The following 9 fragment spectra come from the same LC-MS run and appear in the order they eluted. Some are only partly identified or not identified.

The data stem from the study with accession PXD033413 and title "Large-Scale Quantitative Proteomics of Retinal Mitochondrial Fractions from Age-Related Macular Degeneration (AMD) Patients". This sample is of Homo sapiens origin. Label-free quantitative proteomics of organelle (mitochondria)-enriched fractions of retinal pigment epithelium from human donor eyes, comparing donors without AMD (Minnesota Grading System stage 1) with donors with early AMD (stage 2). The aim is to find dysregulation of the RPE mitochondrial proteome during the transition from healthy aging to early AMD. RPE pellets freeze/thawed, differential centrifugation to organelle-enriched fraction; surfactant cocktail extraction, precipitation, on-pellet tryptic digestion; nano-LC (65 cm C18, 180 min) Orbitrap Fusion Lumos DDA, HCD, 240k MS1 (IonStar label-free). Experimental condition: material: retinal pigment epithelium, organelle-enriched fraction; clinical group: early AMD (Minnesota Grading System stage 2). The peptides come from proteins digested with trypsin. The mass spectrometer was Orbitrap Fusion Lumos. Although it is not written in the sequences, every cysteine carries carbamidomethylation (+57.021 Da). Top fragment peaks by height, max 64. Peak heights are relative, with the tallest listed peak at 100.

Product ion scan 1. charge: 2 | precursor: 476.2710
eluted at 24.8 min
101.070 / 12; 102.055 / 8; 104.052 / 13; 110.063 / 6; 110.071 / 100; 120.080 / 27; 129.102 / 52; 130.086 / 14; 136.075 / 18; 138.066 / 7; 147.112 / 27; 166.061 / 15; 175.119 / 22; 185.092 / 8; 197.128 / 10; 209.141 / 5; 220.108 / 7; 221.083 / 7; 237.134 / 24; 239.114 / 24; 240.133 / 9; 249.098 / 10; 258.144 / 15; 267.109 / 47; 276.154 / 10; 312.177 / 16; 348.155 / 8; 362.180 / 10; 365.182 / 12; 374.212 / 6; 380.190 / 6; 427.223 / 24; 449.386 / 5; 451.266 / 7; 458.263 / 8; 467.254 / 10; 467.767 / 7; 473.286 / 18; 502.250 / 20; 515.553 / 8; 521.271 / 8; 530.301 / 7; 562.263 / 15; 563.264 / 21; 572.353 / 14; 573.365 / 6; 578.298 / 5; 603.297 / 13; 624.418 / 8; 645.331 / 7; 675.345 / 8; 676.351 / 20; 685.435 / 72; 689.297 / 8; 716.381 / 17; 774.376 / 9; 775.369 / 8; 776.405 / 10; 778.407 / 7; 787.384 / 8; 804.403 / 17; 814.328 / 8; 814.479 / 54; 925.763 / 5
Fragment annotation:
mz,ion
175.12,y1
374.21,y3
473.29,y4
572.35,y5
685.44,y6
814.48,y7
267.11,b2
380.19,b3
240.13,b4 2+
249.10,b2-H2O
362.18,b3-H2O
239.11,a2
467.77,p-NH3 2+
101.07,imm Q
102.06,imm E
110.07,imm H
Rank 1: HELVVQAR
Probability: 99%
Molecular formula: C41H70N14O12; Intensity explained: 41%; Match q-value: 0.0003; Cleavage: one end was not made by the enzyme

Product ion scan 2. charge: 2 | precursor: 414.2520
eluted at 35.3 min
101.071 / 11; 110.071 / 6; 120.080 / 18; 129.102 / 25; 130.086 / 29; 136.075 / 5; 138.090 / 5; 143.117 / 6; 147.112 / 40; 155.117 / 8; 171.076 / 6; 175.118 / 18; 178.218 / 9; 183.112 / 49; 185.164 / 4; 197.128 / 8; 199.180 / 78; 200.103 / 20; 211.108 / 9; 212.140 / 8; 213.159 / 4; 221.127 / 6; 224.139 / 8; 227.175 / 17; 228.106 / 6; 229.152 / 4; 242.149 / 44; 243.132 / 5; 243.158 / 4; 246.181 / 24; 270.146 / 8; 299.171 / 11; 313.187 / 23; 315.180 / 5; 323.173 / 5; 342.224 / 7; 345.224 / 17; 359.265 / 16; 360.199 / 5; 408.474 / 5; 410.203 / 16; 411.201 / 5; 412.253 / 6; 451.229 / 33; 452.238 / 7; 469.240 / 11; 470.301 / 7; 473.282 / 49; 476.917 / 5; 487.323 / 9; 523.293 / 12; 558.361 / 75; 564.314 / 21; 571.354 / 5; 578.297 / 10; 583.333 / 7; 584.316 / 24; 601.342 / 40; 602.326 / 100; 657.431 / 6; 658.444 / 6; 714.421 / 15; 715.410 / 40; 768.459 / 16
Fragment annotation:
mz,ion
147.11,y1
246.18,y2
359.27,y3
487.32,y4
558.36,y5
657.43,y6
171.08,b2
270.15,b3
469.24,b5
129.10,y1-H2O
130.09,y1-NH3
229.15,y2-NH3
470.30,y4-NH3
323.17,b4-H2O
451.23,b5-H2O
564.31,b6-H2O
242.15,a3
299.17,internal-VAQ
313.19,internal-AQL
412.25,internal-VAQL
101.07,imm Q
Rank 1: S(-18.01)TVAQLVK
Probability: 45%
Competing matches: ST(-18.01)VAQLVK - 45%
The peaks do not settle the modification site.
Species: Homo sapiens

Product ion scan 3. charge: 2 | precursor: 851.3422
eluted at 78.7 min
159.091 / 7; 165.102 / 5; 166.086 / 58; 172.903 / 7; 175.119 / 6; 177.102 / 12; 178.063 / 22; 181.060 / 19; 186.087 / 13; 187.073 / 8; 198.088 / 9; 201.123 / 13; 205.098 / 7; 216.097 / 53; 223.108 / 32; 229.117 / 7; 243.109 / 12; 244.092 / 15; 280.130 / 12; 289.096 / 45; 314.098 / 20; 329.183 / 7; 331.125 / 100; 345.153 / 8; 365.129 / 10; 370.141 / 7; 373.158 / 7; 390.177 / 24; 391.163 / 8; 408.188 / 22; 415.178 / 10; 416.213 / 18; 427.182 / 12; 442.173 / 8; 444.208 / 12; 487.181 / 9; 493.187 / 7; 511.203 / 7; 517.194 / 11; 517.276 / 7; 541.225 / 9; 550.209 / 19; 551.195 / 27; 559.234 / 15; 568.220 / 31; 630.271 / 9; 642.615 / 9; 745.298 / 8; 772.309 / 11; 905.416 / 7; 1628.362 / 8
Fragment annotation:
mz,ion
166.09,y1
223.11,y2
280.13,y3
408.19,y4
568.22,y5
772.31,y7
216.10,b2
331.13,b3
444.21,b4
559.23,b5
630.27,b6
745.30,b7
205.10,y2-H2O
390.18,y4-H2O
391.16,y4-NH3
551.20,y5-NH3
198.09,b2-H2O
314.10,b3-NH3
427.18,b4-NH3
541.23,b5-H2O
416.21,a4
186.09,internal-GQ
187.07,internal-DA
201.12,internal-DI-CO
229.12,internal-DI
243.11,internal-GQG
244.09,internal-QD
289.10,internal-CQ
365.13,internal-GFC
493.19,internal-QGFC
Rank 1: SQDIDADGQGFCQGGF
Probability: 99%
Molecular formula: C70H100N20O28S; Intensity explained: 76%; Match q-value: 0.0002; Species: Homo sapiens; Cleavage: one end was not made by the enzyme

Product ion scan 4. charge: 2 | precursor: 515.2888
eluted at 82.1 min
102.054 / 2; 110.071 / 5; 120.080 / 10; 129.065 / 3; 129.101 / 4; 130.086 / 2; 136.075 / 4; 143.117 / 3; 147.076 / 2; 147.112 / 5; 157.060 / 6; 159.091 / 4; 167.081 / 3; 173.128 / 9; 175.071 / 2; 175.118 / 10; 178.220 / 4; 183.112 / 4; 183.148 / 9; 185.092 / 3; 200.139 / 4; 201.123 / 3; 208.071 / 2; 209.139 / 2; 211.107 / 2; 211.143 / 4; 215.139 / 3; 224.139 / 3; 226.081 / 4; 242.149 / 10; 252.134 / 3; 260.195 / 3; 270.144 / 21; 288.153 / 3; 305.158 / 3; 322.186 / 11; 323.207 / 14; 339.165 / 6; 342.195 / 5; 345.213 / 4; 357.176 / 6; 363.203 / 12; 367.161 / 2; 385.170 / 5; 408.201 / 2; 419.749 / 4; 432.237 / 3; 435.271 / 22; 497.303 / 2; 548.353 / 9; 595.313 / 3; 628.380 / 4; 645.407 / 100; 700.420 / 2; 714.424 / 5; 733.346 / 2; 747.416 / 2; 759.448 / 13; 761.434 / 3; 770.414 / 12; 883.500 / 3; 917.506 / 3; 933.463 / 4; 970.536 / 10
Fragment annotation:
mz,ion
175.12,y1
322.19,y2
435.27,y3
548.35,y4
645.41,y5
323.21,y5 2+
175.07,b2
288.15,b3
385.17,b4
595.31,b6
305.16,y2-NH3
628.38,y5-NH3
363.20,y6-NH3 2+
157.06,b2-H2O
270.14,b3-H2O
367.16,b4-H2O
147.08,a2
357.18,a4
173.13,internal-SL-CO
183.11,internal-LN(-17.03)-CO
183.15,internal-PI-CO
201.12,internal-SL
211.11,internal-LN(-17.03)
211.14,internal-PI
120.08,imm F
Rank 1: SSLN(-17.03)PILFR
Probability: 75%

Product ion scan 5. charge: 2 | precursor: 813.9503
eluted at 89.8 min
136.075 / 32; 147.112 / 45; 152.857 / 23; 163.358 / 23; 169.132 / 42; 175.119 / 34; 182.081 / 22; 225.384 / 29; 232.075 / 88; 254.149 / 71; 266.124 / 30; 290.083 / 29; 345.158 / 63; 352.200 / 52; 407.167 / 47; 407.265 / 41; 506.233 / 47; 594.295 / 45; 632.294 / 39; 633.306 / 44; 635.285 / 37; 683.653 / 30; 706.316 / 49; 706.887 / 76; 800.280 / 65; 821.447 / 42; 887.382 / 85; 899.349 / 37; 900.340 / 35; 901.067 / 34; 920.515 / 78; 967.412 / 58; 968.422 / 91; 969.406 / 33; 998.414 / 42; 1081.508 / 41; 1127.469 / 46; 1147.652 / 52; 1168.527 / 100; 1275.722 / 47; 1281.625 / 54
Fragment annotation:
mz,ion
147.11,y1
407.27,y3
821.45,y8
920.52,y9
1147.65,y11
1275.72,y12
706.89,y13 2+
352.20,b3
594.30,b5
Rank 1: ITHQNIVSNAAAFLK
Probability: 99%
Molecular formula: C73H119N21O21; Intensity explained: 24%; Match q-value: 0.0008; Species: Homo sapiens; Cleavage: one end was not made by the enzyme

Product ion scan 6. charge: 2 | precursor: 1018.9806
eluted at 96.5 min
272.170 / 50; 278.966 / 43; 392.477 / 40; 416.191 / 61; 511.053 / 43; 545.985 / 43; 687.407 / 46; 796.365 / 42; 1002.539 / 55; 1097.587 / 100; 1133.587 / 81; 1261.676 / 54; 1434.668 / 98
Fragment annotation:
mz,ion
687.41,y6
1002.54,y9
1133.59,y10
1261.68,y11
Rank 1: VCQDCIQMVTDIQTAVR
Probability: 75%

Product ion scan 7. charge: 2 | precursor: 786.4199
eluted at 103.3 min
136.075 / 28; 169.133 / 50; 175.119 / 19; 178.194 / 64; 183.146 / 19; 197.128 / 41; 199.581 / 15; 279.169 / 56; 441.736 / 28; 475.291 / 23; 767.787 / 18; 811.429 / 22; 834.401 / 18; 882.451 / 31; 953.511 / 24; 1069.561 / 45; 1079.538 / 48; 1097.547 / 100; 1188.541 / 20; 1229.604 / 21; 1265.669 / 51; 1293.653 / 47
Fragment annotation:
mz,ion
279.17,y2
475.29,y4
811.43,b8
882.45,b9
441.74,b9 2+
953.51,b10
1097.55,b12
1293.65,b14
1079.54,b12-H2O
1069.56,a12
1265.67,a14
169.13,internal-PV-CO
197.13,internal-PV
Rank 1: RPMANGLAAAGSPVFL
Probability: 90%
Molecular formula: C70H114N20O19S; Intensity explained: 72%; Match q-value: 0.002; Species: Homo sapiens; Cleavage: one end was not made by the enzyme

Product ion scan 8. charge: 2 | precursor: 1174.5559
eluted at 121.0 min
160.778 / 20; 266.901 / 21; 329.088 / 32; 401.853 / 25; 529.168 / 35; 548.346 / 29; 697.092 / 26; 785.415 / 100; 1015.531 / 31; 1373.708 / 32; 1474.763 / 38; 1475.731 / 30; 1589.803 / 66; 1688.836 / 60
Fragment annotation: none made
Rank 1: no confident match

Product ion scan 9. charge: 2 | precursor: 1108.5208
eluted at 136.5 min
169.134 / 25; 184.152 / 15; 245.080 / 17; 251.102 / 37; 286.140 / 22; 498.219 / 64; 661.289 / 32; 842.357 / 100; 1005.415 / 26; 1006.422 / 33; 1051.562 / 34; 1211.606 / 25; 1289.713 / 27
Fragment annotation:
mz,ion
842.36,y7
1005.42,y8
286.14,b3
1211.61,b12
498.22,internal-PVGED
Rank 1: GVEVTDNALVNVYPVGEDYY
Probability: 60%